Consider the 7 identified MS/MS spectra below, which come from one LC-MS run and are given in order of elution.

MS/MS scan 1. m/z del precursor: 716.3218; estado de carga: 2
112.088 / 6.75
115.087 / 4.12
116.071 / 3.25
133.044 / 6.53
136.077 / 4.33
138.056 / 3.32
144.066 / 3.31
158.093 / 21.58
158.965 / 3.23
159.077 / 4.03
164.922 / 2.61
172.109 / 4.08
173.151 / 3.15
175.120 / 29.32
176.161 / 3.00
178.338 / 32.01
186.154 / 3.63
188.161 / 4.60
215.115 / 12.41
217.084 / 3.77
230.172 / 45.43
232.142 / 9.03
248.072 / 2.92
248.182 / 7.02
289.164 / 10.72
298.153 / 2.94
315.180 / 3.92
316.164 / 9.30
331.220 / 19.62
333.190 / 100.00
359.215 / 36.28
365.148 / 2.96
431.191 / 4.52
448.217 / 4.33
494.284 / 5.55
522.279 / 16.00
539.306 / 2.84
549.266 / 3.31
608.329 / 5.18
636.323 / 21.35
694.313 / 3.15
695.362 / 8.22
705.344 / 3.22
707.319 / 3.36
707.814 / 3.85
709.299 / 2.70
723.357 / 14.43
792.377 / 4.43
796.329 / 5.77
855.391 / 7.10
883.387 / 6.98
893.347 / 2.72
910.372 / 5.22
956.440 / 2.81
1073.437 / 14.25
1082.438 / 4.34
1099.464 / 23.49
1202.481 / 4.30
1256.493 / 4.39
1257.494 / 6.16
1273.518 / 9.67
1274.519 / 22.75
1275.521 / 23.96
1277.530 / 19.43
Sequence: [+229.1629]-EYNSC[+57.0215]TDTGR
Chance of being right: 0.99
Precursor error: -0.6 ppm
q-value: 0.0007
Fragment annotation:
immonium R-NH3: 112.088
immonium C(cam): 133.044
immonium Y: 136.077
y1-NH3: 158.093
int. TG: 159.077
y1: 175.120
y2-NH3: 215.115
int. TD: 217.084
cleaved tag: 230.172
y2: 232.142
int. SC[+57.0215]: 248.072
y3-H2O: 315.180
y3-NH3: 316.164
a1: 331.220
y3: 333.190
b1: 359.215
int. YNS: 365.148
y4-NH3: 431.191
y4: 448.217
a2: 494.284
b2: 522.279
y5: 549.266
a3: 608.329
b3: 636.323
a4: 695.362
b4-H2O: 705.344
prec-H2O^2: 707.319
prec-NH3^2: 707.814
y6: 709.299
b4: 723.357
y7: 796.329
a5: 855.391
b5: 883.387
y8-NH3: 893.347
y8: 910.372
y9: 1073.437
b7-NH3: 1082.438
b7: 1099.464

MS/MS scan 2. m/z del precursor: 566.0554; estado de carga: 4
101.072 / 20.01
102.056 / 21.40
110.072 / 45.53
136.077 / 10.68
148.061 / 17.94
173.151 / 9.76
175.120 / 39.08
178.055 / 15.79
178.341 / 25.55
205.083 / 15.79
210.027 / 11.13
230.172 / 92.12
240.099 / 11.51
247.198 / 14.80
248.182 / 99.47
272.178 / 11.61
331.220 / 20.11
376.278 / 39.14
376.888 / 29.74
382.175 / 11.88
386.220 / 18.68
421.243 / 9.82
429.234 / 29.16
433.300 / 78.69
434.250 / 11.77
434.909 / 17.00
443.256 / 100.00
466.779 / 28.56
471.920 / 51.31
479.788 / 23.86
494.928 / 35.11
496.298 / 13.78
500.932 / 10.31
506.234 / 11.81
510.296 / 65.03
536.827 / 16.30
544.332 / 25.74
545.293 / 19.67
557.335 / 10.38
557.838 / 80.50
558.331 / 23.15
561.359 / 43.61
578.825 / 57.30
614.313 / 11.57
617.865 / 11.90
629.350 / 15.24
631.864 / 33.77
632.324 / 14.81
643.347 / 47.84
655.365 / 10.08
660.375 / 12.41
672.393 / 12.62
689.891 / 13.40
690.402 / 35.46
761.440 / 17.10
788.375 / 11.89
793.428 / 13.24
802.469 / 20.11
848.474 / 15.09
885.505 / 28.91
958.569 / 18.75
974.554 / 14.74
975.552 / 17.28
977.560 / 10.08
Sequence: [+229.1629]-SK[+229.1629]EESHEQSAEQGK[+229.1629]
Chance of being right: 0.99
Precursor error: +0.9 ppm
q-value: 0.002
Fragment annotation:
immonium Q: 101.072
immonium E: 102.056
immonium H: 110.072
cleaved tag: 230.172
y1: 376.278
b6^3: 386.220
b7^3: 429.234
y2: 433.300
b4^2: 466.779
b8^3: 471.920
b9^3: 500.932
b5^2: 510.296
y3-NH3: 544.332
y3: 561.359
b6^2: 578.825
b7^2: 643.347
y4-H2O: 672.393
y4: 690.402
y5: 761.440
y6: 848.474

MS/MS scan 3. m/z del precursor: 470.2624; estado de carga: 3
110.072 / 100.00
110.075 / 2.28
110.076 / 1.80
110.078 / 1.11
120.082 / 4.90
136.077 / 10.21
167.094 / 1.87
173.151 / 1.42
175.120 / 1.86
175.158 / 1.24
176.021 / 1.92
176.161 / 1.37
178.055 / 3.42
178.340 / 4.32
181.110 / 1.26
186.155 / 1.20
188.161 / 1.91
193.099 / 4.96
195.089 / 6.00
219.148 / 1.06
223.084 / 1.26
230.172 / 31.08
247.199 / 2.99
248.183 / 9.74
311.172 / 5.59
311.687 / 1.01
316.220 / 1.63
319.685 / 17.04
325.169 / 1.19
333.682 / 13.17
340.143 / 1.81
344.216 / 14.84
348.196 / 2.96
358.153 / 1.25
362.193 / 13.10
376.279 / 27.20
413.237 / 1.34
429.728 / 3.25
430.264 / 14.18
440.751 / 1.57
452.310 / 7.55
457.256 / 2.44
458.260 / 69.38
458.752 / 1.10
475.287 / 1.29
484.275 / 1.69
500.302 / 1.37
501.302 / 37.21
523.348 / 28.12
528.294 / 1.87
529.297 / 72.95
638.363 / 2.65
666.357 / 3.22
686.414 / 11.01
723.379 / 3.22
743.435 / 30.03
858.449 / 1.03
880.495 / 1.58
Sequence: [+229.1629]-NNAHGYFK[+229.1629]
Chance of being right: 0.99
Precursor error: -0.8 ppm
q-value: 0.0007
Fragment annotation:
immonium H: 110.072
immonium F: 120.082
immonium Y: 136.077
int. HG-CO: 167.094
int. HG: 195.089
cleaved tag: 230.172
a1: 316.220
b4-NH3^2: 325.169
b4^2: 333.682
b1: 344.216
int. HGY: 358.153
b5^2: 362.193
y1: 376.279
a2: 430.264
y5^2: 440.751
b2: 458.260
a3: 501.302
y2: 523.348
b3: 529.297
a4: 638.363
b4: 666.357
y3: 686.414
b5: 723.379
y4: 743.435
y5: 880.495

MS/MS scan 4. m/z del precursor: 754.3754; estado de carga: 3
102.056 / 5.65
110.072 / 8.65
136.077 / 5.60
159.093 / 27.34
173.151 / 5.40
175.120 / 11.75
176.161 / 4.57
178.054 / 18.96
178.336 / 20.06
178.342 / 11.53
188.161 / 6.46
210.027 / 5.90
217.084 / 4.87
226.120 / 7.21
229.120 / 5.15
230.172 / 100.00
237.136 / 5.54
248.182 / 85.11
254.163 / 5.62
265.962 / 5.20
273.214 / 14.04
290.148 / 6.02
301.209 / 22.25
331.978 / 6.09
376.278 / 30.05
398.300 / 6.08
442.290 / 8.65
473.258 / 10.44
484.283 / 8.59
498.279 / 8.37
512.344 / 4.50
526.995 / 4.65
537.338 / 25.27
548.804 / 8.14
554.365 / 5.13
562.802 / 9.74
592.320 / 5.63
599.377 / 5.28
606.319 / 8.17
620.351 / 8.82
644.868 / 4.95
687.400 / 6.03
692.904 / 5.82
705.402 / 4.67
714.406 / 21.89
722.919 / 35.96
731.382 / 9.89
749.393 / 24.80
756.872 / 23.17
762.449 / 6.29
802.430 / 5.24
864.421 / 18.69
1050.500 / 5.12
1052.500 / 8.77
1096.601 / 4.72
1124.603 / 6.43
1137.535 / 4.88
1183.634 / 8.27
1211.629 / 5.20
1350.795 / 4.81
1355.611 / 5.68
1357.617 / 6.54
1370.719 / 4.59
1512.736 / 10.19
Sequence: [+229.1629]-APRPQSEESWDEEDK[+229.1629]
Chance of being right: 0.99
Precursor error: +1.3 ppm
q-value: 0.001
Fragment annotation:
immonium E: 102.056
immonium W: 159.093
cleaved tag: 230.172
a1: 273.214
b1: 301.209
y1: 376.278
b7^2: 498.279
b3-NH3: 537.338
b3: 554.365
b8^2: 562.802
b9^2: 606.319
y3: 620.351
y4-H2O: 731.382
y4: 749.393
b11^2: 756.872
b5-NH3: 762.449
y5: 864.421
y6: 1050.500
a8: 1096.601
b8: 1124.603
y7: 1137.535
a9: 1183.634
b9: 1211.629
b11: 1512.736

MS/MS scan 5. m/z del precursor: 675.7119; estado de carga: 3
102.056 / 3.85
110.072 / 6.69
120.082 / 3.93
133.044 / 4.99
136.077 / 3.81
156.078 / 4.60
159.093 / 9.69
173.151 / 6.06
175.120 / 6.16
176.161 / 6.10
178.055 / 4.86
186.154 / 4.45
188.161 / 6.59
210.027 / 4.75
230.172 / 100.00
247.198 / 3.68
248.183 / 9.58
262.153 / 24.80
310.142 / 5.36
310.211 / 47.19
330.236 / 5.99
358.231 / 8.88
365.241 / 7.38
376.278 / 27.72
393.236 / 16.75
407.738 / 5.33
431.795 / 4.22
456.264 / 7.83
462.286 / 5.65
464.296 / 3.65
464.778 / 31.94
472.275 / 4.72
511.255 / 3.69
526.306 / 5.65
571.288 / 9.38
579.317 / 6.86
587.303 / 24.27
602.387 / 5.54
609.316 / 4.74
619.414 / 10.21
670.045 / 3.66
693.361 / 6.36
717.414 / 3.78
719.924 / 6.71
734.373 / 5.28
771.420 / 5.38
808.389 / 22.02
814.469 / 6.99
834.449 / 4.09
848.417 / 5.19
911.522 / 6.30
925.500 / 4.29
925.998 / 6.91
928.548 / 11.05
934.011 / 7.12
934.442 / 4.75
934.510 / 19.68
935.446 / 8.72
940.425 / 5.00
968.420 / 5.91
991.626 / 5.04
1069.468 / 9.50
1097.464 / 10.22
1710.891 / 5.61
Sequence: [+229.1629]-QNDFNSVEEK[+229.1629]K[+229.1629]
Chance of being right: 0.99
Precursor error: -0.4 ppm
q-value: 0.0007
Fragment annotation:
immonium E: 102.056
immonium F: 120.082
cleaved tag: 230.172
a1: 330.236
b1: 358.231
y1: 376.278
y3^2: 431.795
b2: 472.275
b3: 587.303
prec-NH3^3: 670.045
y8^2: 719.924
b4: 734.373
b5: 848.417
b6: 935.446
y4: 991.626

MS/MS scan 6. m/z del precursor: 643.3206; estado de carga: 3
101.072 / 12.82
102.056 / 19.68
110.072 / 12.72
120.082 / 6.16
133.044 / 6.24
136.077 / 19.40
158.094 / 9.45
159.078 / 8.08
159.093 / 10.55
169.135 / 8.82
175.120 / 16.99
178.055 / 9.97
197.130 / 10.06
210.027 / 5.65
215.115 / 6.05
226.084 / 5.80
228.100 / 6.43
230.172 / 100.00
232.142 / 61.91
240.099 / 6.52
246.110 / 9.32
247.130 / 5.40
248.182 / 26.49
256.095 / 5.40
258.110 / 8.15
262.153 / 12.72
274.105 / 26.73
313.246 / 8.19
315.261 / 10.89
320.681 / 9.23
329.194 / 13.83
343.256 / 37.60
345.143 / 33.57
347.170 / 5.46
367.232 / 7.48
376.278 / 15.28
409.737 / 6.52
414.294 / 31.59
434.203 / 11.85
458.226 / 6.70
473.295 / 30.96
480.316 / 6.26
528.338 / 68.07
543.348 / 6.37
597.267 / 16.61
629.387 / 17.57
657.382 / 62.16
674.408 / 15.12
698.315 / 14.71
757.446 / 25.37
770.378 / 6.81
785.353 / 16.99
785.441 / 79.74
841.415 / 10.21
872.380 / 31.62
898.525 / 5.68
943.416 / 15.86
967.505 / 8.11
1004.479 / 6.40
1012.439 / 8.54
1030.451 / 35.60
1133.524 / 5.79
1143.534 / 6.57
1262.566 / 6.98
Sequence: [+229.1629]-IANEQISASSTYSDGR
Chance of being right: 0.99
Precursor error: -4.5 ppm
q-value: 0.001
Fragment annotation:
immonium Q: 101.072
immonium E: 102.056
immonium Y: 136.077
y1-NH3: 158.094
int. SA: 159.078
y1: 175.120
y2-NH3: 215.115
int. SAS-H2O: 228.100
cleaved tag: 230.172
y2: 232.142
int. EQ-H2O: 240.099
int. SAS: 246.110
int. EQ: 258.110
a1: 315.261
b1: 343.256
y3: 347.170
b2: 414.294
y4: 434.203
int. EQIS: 458.226
b3: 528.338
y5: 597.267
a4: 629.387
b4: 657.382
y6: 698.315
a5: 757.446
y7: 785.353
b5: 785.441
y8: 872.380
b6: 898.525
y9: 943.416
y10-H2O: 1012.439
y10: 1030.451
y11: 1143.534

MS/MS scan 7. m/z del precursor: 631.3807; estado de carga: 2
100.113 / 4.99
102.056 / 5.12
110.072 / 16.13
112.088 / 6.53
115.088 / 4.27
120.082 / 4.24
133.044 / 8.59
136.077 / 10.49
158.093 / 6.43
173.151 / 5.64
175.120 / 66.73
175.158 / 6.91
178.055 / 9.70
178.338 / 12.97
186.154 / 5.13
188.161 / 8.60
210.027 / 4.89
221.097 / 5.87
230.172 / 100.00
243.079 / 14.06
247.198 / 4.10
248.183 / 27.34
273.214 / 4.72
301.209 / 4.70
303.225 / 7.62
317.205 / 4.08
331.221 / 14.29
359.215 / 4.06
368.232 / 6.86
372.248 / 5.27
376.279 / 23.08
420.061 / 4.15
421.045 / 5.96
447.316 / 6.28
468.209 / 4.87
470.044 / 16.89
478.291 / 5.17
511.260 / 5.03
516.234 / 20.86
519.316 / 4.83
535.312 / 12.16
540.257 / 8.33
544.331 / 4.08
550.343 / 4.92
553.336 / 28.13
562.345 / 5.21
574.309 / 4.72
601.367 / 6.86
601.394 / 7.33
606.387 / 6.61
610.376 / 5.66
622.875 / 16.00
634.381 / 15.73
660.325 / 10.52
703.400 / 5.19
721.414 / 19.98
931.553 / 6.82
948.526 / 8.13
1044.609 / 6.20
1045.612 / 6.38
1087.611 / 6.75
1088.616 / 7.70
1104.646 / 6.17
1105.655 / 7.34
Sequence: [+229.1629]-TFGVSPLRR
Chance of being right: 0.99
Precursor error: -2.9 ppm
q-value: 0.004
Fragment annotation:
immonium R-NH3: 112.088
immonium F: 120.082
y1-NH3: 158.093
y1: 175.120
cleaved tag: 230.172
a1: 303.225
b1: 331.221
b2: 478.291
b3: 535.312
b8^2: 544.331
a4: 606.387
prec-NH3^2: 622.875
b4: 634.381
b5-H2O: 703.400
b5: 721.414
b7: 931.553

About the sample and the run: Organisms in this study: Homo sapiens and Rattus norvegicus. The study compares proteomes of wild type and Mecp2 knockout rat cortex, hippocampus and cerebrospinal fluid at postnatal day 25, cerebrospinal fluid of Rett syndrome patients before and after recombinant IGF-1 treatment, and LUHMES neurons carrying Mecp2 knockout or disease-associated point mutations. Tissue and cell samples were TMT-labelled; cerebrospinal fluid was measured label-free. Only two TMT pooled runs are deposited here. The digesting enzyme was trypsin. Instrument = Orbitrap Fusion Lumos; fragmentation = HCD.